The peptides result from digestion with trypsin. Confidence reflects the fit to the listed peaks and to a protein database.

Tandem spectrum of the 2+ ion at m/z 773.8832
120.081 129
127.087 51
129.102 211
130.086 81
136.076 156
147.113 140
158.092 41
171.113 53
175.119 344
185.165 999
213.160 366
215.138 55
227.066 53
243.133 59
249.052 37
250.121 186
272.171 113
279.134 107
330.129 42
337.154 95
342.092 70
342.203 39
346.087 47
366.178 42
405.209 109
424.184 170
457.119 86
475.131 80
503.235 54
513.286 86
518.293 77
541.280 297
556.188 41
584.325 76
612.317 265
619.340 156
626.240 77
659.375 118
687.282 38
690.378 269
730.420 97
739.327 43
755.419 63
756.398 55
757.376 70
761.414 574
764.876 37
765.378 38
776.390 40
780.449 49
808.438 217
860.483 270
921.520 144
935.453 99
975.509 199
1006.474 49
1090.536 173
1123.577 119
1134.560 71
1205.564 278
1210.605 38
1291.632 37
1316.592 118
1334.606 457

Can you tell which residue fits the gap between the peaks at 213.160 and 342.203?
The step is 129.043; glutamate (E) has residue mass 129.043 and matches it.

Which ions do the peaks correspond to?
158.092 [y1-NH3], 171.113 [VA internal], 175.119 [y1], 185.165 [a2], 213.160 [b2], 215.138 [TI internal], 243.133 [IE internal], 330.129 [DDV internal], 342.203 [b3], 346.087 [DDD internal], 405.209 [y3], 475.131 [EDDD internal], 518.293 [y4], 619.340 [y5], 687.282 [b6], 690.378 [y6], 761.414 [y7], 764.876 [precursor-H2O²⁺], 765.378 [precursor-H2O²⁺ iso1], 860.483 [y8], 975.509 [y9], 1090.536 [y10], 1205.564 [y11], 1316.592 [y12-H2O], 1334.606 [y12]

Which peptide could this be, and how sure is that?
- VIEDDDVAATITER: firm

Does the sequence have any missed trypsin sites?
No missed sites.

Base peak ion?
The peak at m/z 185.165 is a2: the first 2 residues (VI), charge 1+, minus CO.

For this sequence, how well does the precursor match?
Taking 773.8834 as the calculated m/z, the error equals -0.2 ppm.

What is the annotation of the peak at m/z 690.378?
The peak at m/z 690.378 is assigned to y6, which represents the last 6 residues (ATITER), charge 1+.